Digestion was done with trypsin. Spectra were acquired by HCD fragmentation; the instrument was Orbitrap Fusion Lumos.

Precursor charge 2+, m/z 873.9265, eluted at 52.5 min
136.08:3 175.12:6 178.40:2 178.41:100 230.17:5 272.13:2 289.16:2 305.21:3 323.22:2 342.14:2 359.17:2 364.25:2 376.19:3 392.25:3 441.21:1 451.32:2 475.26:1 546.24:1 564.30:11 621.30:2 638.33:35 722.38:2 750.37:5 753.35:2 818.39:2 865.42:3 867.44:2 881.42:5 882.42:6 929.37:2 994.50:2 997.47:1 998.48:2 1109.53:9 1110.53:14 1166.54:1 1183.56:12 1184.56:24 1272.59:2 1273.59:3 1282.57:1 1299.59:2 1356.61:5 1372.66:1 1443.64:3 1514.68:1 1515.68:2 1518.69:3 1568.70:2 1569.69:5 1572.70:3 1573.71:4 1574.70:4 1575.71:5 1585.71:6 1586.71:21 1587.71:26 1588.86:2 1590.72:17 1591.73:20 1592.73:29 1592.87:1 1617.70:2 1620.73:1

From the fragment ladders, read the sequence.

The uncharged mass of the precursor at m/z 873.9265 (2+) is 1745.838 Da.

y ions, from the C-terminus, starting at water plus a proton (19.018):
y1 175.12: +156.10 = R
y2 289.16: +114.04 = N
y3 376.19: +87.03 = S
y4 475.26: +99.07 = V
y5 638.33: +163.07 = Y
y6 753.35: +115.02 = D
y8 997.47: +244.12 = a gap that fits F + P, or L/I + M (order open)
y9 1183.56: +186.09 = W
Final y -> MH+: 563.29 = unidentified residues

Series: b; read from: N-terminus; start: a proton (1.007):
b1 392.25: +391.24 = S with the terminal +304.21
b3 564.30: +172.05 = a gap that fits D + G (order open)
b4 750.37: +186.07 = W
b5 881.42: +131.05 = M
b6 994.50: +113.08 = L/I
b7 1109.53: +115.03 = D
b8 1272.59: +163.06 = Y

Sequence with mass gaps: (+304.21)-S(172.05 Da)WMLDYVSNR. L stands for leucine or isoleucine, which have the same mass.

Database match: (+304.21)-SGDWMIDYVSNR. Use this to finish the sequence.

The gap of 172.05 is GD, calculated 172.048.
Total: 1745.837 Da calculated, 1745.838 Da from the precursor.

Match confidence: confident
Annotated peaks: {"136.08": "imm. Y", "175.12": "y1", "272.13": "y2-NH3", "289.16": "y2", "305.21": "intact tag", "359.17": "y3-NH3", "364.25": "a1", "376.19": "y3", "392.25": "b1", "475.26": "y4", "546.24": "int(DWMI)", "564.30": "b3", "621.30": "y5-NH3", "638.33": "y5", "722.38": "a4", "750.37": "b4", "753.35": "y6", "881.42": "b5", "994.50": "b6", "997.47": "y8", "1109.53": "b7", "1183.56": "y9", "1272.59": "b8", "1273.59": "b8 isotope"}